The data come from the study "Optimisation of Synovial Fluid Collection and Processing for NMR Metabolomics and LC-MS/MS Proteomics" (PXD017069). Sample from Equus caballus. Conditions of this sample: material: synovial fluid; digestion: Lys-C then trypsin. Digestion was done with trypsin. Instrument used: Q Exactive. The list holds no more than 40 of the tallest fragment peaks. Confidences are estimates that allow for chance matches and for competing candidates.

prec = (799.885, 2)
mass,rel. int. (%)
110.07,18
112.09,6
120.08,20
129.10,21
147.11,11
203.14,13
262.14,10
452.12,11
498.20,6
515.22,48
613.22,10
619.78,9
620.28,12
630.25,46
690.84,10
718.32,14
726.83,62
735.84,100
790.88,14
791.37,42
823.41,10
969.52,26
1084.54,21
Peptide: RENDDFASFRVDK
Reliability: highly likely, 90%
Alternatives: none in contention
Formula: C68H103N21O24
Matched intensity: 70%
Taxon: Equus caballus
Measured neutral mass: 1597.755 Da
Ion assignments:
imm(R-NH3) 112.09
imm(F) 120.08
y1-H2O 129.10
y1 147.11
y2 262.14
b4-NH3 498.20
b4 515.22
b5-NH3 613.22
b10++ 619.78
b10++ M+1 620.28
b5 630.25
b12-NH3++ 718.32
b12++ 726.83
prec-H2O++ 790.88
prec-NH3++ 791.37
y8 969.52
y9 1084.54